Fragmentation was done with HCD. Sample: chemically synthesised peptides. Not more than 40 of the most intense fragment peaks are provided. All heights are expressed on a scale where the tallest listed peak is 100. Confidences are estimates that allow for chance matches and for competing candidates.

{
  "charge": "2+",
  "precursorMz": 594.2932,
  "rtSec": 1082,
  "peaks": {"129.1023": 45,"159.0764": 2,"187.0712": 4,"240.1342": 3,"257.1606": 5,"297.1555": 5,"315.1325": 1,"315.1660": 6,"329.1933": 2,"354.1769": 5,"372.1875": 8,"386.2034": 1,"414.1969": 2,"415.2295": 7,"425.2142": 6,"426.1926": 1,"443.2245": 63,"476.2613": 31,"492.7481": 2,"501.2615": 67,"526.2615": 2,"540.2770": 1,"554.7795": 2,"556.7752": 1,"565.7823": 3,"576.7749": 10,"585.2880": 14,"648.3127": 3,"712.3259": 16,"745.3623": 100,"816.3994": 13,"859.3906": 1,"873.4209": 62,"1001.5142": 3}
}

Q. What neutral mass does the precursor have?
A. 1186.572 Da, calculated as (m/z − 1.00728) × 2.

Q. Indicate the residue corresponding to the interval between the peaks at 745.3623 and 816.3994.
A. Taking the difference yields 71.0371, in agreement with alanine (A), residue mass 71.0371.

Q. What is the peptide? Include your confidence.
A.
1. GEKGAPGDFGPR, probability 99%

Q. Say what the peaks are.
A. y3 (329.19); y4 (476.26); y6 (648.31); y7 (745.36); y8 (816.40); y9 (873.42); y10 (1001.51); y10 2+ (501.26); y11 2+ (565.78); b2 (187.07); b3 (315.17); b4 (372.19); b5 (443.22); b6 (540.28); b8 (712.33); b9 (859.39); y10-NH3 2+ (492.75); y11-H2O 2+ (556.78); b3-H2O (297.16); b4-H2O (354.18); b5-H2O (425.21); a2 (159.08); a5 (415.23); parent-H2O 2+ (585.29); int KGA (257.16); int EKGA (386.20)

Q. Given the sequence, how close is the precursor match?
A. Calculated m/z 594.2938 implies an error of -1.0 ppm.